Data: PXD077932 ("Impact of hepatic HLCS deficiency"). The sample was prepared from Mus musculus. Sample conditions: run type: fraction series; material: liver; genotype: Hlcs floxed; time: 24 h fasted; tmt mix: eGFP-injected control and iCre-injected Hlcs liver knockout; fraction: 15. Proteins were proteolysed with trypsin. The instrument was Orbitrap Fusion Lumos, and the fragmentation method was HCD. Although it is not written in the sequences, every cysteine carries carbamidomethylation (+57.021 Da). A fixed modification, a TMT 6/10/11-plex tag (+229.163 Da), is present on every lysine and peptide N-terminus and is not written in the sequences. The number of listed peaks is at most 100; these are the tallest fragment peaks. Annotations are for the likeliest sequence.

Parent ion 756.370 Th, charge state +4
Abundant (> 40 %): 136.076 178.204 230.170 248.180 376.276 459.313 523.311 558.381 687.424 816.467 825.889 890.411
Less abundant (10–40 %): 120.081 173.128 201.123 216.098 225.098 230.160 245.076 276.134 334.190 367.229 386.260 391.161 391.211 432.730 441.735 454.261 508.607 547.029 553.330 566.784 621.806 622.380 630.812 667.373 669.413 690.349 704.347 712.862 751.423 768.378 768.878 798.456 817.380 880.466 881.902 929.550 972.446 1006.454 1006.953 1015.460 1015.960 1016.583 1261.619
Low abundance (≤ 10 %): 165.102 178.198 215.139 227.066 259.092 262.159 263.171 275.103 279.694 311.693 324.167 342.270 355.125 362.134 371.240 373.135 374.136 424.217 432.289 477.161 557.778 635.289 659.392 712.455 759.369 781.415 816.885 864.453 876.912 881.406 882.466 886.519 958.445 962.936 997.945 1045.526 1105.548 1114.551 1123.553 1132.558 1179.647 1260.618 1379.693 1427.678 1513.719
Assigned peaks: 376.276 = y1 +K | 523.311 = y2 +M(ox) | 262.159 = y2²⁺ | 622.380 = y3 +V | 311.693 = y3²⁺ | 751.423 = y4 +E | 880.466 = y5 +E | 367.229 = b1 +H | 454.261 = b2 +S | 553.330 = b3 +V | 667.373 = b4 +N | 334.190 = b4²⁺ | 781.415 = b5 +N | 391.211 = b5²⁺ | 882.466 = b6 +T | 441.735 = b6²⁺ | 1045.526 = b7 +Y | 1132.558 = b8 +S | 566.784 = b8²⁺ | 1260.618 = b9 +Q | 630.812 = b9²⁺ | 704.347 = b10²⁺ +F | 768.378 = b11²⁺ +Q | 825.889 = b12²⁺ +D | 890.411 = b13²⁺ +E | 1015.460 = b15²⁺ +YS | 459.313 = y2-CH4SO | 230.160 = y2-CH4SO²⁺ | 558.381 = y3-CH4SO | 279.694 = y3-CH4SO²⁺ | 687.424 = y4-CH4SO | 816.467 = y5-CH4SO | 929.550 = y6-CH4SO | 1016.583 = y7-CH4SO | 1179.647 = y8-CH4SO | 864.453 = b6-H2O | 432.730 = b6-H2O²⁺ | 1114.551 = b8-H2O | 557.778 = b8-H2O²⁺ | 621.806 = b9-H2O²⁺ | 759.369 = b11-H2O²⁺ | 816.885 = b12-H2O²⁺ | 817.380 = b12-NH3²⁺ | 881.406 = b13-H2O²⁺ | 881.902 = b13-NH3²⁺ | 962.936 = b14-H2O²⁺ | 1006.454 = b15-H2O²⁺ | 1006.953 = b15-NH3²⁺ | 173.128 = int SL-CO | 201.123 = int SL | 216.098 = int NT | 227.066 = int DE-H2O | 245.076 = int DE | 259.092 = int EE | 276.134 = int QF | 355.125 = int QDE-H2O | 373.135 = int QDE | 391.161 = int FQD | 120.081 = imm. F | 136.076 = imm. Y | 230.170 = tag ion | 1015.960 = b15²⁺ 13C
Call: HSVNNTYSQFQDEYSLEEVM(ox)K (confidence 99%)
Mods: oxidation on M20
Calculated mass: 3021.4432 Da
Bond coverage: 19 of 20
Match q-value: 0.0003
Residues the ladder does not order: Y14-S15